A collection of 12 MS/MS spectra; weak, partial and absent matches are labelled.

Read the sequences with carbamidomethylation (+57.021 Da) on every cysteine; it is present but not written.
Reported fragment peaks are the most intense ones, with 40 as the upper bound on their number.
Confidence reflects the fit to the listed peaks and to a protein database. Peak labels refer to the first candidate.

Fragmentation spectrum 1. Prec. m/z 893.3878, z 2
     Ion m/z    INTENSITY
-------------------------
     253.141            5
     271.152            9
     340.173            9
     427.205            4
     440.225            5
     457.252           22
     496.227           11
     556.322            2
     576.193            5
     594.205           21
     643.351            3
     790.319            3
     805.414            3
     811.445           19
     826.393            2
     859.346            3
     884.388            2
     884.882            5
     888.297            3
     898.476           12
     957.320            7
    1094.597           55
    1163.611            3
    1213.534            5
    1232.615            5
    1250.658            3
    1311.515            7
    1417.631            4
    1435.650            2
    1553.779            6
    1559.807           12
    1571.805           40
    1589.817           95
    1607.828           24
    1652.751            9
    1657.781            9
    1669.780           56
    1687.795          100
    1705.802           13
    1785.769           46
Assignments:
* 253.141 = b2-H2O
* 271.152 = b2
* 340.173 = b3-H3PO4
* 427.205 = b4-H3PO4
* 440.225 = y4-NH3
* 457.252 = y4
* 556.322 = y5
* 594.205 = b5-H3PO4
* 643.351 = y6
* 790.319 = b7-H3PO4
* 811.445 = y8
* 884.388 = precursor-H2O++
* 884.882 = precursor-NH3++
* 888.297 = b7
* 898.476 = y9
* 957.320 = b8-H2O
* 1094.597 = y11
* 1163.611 = y12-H3PO4
* 1250.658 = y13-H3PO4
* 1311.515 = b12-H2O
* 1785.769 = precursor
Suggested sequence: RNS[Phospho]SS[Phospho]PVSPASVPGQR (95%) / RNSS[Phospho]S[Phospho]PVSPASVPGQR (5%)
These differ only in where the modification sits.

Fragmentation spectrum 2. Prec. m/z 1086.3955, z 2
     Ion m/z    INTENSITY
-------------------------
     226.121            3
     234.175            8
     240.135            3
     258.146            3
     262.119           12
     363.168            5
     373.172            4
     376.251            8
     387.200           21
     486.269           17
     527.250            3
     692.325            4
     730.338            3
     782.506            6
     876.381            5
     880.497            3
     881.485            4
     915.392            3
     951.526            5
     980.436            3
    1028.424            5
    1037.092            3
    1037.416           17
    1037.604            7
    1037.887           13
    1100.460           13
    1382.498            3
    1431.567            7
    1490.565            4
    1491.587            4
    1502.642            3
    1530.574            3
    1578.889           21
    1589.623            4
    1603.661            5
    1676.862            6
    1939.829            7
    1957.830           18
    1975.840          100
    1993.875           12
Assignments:
* 240.135 = b2-H2O
* 258.146 = b2
* 373.172 = b3
* 387.200 = y3
* 486.269 = y4
* 527.250 = b5-H2O
* 692.325 = b6
* 730.338 = y6
* 876.381 = b8-H3PO4
* 1037.416 = precursor-H3PO4++
* 1100.460 = y9-H3PO4
* 1382.498 = y11-H3PO4
Suggested sequence: KEDTAFS[Phospho]DWS[Phospho]DEDVPDR (90%)

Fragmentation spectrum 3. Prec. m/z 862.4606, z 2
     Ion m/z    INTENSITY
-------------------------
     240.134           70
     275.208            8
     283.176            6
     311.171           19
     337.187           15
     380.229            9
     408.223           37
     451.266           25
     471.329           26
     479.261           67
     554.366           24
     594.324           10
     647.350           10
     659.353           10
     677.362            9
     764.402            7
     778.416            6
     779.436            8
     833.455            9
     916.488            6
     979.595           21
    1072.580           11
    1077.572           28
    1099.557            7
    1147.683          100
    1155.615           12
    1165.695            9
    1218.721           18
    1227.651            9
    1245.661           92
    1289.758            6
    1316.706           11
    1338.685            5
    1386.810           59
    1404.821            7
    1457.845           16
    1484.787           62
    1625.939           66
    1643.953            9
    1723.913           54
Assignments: -
Suggested sequence: no peptide assigned

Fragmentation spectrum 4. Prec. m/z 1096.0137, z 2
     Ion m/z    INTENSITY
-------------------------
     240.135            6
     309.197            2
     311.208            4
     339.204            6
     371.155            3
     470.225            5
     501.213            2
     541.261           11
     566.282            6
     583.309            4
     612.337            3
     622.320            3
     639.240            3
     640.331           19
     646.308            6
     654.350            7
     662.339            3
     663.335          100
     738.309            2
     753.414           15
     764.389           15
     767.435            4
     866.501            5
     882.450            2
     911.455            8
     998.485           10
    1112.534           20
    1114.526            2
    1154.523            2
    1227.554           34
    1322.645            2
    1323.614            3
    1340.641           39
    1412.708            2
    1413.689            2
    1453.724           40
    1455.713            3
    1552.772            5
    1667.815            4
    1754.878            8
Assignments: -
Suggested sequence: unknown

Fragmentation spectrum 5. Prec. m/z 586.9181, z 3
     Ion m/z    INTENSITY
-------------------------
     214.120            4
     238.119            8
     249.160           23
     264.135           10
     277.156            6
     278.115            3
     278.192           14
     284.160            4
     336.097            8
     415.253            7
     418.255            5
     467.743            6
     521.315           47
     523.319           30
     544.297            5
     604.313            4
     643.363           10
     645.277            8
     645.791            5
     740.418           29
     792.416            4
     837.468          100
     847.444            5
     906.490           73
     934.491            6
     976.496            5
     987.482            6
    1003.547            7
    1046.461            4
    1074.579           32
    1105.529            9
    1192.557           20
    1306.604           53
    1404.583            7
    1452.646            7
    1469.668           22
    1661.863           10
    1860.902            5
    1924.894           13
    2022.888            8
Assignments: -
Suggested sequence: none found

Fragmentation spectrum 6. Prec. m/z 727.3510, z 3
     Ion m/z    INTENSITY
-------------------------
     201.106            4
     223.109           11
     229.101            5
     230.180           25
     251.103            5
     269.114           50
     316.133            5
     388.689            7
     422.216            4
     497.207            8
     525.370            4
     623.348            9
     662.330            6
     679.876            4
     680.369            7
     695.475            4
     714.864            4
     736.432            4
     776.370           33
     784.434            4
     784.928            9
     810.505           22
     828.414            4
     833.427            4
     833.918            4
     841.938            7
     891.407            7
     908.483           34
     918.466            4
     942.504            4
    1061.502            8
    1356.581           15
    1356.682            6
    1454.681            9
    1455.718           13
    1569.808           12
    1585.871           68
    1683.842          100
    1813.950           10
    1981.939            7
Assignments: -
Suggested sequence: unassigned

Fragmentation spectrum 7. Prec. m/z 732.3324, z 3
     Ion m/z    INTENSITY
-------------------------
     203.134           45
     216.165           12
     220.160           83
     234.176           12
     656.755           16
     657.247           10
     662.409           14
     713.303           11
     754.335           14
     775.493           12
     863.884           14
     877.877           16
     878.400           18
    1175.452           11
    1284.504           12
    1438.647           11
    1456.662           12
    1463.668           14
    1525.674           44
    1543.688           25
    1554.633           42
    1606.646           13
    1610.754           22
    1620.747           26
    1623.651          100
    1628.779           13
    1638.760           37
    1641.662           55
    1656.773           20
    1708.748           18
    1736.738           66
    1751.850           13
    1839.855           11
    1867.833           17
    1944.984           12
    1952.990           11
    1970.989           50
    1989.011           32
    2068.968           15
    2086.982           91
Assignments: -
Suggested sequence: no peptide assigned

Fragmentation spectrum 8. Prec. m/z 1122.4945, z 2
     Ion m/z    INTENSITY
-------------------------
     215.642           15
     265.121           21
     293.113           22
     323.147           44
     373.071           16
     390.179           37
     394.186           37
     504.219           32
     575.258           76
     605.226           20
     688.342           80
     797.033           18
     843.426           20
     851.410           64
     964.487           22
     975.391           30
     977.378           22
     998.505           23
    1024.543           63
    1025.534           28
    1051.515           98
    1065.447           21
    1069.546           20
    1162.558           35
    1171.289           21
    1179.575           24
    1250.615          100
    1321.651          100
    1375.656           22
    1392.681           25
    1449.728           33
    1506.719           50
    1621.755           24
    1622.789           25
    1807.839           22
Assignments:
* 265.121 = a2
* 293.113 = b2
* 323.147 = int. ANH
* 390.179 = y3
* 504.219 = y4
* 575.258 = y5
* 605.226 = b6-H2O
* 688.342 = y6
* 851.410 = y7
* 964.487 = y8
* 1051.515 = y9
* 1162.558 = y10-NH3
* 1179.575 = y10
* 1250.615 = y11
* 1321.651 = y12
* 1375.656 = y13-NH3
* 1392.681 = y13
* 1449.728 = y14
* 1506.719 = y15
* 1621.755 = y16
* 1807.839 = y18
Suggested sequence: YEGSGEDGGAAAQSLYIANHAY (99%)

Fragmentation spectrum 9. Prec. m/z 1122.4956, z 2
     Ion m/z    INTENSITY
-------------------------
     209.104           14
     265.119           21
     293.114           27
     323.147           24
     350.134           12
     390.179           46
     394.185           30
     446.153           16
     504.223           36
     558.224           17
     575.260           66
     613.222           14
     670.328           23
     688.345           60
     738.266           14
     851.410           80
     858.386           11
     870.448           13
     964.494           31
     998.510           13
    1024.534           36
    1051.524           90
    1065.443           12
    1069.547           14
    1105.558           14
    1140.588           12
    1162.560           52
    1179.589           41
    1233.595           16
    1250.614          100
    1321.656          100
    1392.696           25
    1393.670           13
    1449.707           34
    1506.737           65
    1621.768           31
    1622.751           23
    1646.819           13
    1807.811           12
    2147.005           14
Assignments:
* 209.104 = int. HA
* 265.119 = a2
* 293.114 = b2
* 323.147 = int. ANH
* 350.134 = b3
* 390.179 = y3
* 394.185 = int. ANHA
* 504.223 = y4
* 575.260 = y5
* 688.345 = y6
* 738.266 = b7
* 851.410 = y7
* 964.494 = y8
* 1051.524 = y9
* 1162.560 = y10-NH3
* 1179.589 = y10
* 1233.595 = y11-NH3
* 1250.614 = y11
* 1321.656 = y12
* 1392.696 = y13
* 1449.707 = y14
* 1506.737 = y15
* 1621.768 = y16
* 1807.811 = y18
Suggested sequence: YEGSGEDGGAAAQSLYIANHAY (99%)

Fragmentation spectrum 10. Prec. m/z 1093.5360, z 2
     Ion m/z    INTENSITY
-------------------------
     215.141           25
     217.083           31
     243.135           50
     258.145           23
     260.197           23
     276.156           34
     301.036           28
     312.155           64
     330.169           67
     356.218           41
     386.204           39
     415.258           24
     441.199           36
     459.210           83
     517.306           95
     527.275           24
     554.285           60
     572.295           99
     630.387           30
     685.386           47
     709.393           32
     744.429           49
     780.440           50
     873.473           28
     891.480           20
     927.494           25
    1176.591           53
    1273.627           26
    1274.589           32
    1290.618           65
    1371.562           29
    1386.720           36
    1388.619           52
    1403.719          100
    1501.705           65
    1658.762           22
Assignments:
* 215.141 = int. EL-CO
* 217.083 = int. SE
* 243.135 = int. EL
* 258.145 = y2-H2O
* 276.156 = y2
* 312.155 = b3-H2O
* 330.169 = b3
* 356.218 = int. LEI
* 386.204 = y3-H2O
* 459.210 = int. SELE
* 517.306 = y4
* 554.285 = b5-H2O
* 572.295 = b5
* 630.387 = y5
* 685.386 = b6
* 744.429 = y6
* 873.473 = y7
* 1176.591 = y10-H3PO4
* 1274.589 = y10
* 1388.619 = y11
* 1403.719 = y12-H3PO4
* 1501.705 = y12
Suggested sequence: ISELEIINSS[Phospho]FENILQEK (95%)

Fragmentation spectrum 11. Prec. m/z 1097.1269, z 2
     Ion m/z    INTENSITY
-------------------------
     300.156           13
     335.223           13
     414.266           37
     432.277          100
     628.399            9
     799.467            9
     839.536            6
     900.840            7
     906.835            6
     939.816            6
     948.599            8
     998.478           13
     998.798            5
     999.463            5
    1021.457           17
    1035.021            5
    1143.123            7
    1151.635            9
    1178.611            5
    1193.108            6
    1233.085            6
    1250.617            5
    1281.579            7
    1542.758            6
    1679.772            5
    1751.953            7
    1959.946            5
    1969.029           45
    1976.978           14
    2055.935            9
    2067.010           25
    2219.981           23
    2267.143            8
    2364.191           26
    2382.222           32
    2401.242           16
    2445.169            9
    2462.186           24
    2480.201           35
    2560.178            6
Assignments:
* 414.266 = y4
* 1178.611 = b12-H2O
Suggested sequence: AAIQAKAGAEREATGVVRPVAK (60%)

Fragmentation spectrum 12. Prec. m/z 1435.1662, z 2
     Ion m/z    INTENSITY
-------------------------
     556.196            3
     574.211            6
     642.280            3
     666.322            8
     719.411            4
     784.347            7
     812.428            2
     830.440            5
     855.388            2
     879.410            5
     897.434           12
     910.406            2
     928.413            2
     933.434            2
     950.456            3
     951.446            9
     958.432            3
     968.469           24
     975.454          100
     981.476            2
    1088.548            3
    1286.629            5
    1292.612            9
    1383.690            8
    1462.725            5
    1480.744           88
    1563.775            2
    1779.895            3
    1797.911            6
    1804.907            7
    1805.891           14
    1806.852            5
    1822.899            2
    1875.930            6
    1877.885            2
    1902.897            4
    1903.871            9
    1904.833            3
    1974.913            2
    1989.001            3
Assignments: -
Suggested sequence: no confident match

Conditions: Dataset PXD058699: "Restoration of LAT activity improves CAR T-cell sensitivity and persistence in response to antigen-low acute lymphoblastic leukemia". Taxonomy: Homo sapiens. Peptides were produced with trypsin as the protease. Measured on Q Exactive HF-X. The peak lists were processed by MaxQuant, which moves fragments of known charge to their 1+ m/z.